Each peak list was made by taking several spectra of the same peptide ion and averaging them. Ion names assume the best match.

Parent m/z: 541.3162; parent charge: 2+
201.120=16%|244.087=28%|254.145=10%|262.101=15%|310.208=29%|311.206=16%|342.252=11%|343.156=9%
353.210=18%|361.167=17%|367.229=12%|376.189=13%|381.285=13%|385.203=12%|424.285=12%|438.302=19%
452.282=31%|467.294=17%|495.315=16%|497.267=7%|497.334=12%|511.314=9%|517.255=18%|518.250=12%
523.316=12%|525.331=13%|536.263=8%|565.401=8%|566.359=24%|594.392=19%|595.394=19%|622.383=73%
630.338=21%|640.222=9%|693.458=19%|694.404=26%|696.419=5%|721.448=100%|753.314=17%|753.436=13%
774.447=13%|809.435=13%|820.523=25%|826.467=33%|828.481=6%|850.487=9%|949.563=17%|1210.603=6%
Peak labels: [(262.101, "y2"), (361.167, "y3"), (517.255, "y5"), (630.338, "y6"), (826.467, "y8"), (353.210, "b4"), (452.282, "b5"), (622.383, "b7"), (721.448, "b8"), (820.523, "b9"), (949.563, "b10"), (244.087, "y2-H2O"), (343.156, "y3-H2O"), (809.435, "y8-NH3"), (424.285, "a5"), (594.392, "a7"), (693.458, "a8"), (254.145, "int. GVP"), (310.208, "int. PVL"), (367.229, "int. PVLG"), (385.203, "int. GVVE"), (518.250, "y5 iso1")]
Best candidate: VGVPVLGVVEN, 99%
PTMs: none | Chemical formula: C49H84N12O15 | Residues whose order the peaks leave open: V1-V3

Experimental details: The biological material was derived from Zea mays. Dissociation method: CID.